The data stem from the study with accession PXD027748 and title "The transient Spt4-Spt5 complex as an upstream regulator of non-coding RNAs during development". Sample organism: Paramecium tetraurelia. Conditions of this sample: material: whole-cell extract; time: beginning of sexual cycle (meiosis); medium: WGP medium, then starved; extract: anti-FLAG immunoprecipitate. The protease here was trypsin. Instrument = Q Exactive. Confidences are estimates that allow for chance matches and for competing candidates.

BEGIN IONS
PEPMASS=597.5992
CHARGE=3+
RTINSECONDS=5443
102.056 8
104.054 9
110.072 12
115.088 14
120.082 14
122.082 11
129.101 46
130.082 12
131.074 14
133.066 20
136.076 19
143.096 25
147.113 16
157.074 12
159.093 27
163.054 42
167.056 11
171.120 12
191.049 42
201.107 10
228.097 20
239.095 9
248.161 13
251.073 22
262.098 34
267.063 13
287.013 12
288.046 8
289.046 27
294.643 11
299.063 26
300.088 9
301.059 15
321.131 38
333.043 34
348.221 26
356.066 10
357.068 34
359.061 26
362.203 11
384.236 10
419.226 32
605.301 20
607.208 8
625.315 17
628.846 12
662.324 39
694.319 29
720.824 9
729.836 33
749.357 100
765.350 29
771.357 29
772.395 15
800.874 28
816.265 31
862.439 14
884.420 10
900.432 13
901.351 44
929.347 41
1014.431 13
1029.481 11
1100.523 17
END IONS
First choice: SCAAAGTECLISGWGNTK and a sodium ion in place of a proton (+21.982 Da), position not fixed by the fragments, 90%
Species: Sus scrofa
Peak assignments: y7 749.357, y1-H2O 129.101, a10 901.351, a2 163.054, b2 191.049, b10 929.347, y6 662.324, y14^2+ 729.836, y4 419.226, b9 816.265, y15^2+ 765.350, y13^2+ 694.319, y16^2+ 800.874, imm. W 159.093, y5 605.301, y1 147.113, y8 862.439, y2 248.161, y5-NH3^2+ 294.643, y3 362.203, y4-H2O^2+ 201.107, y14-H2O^2+ 720.824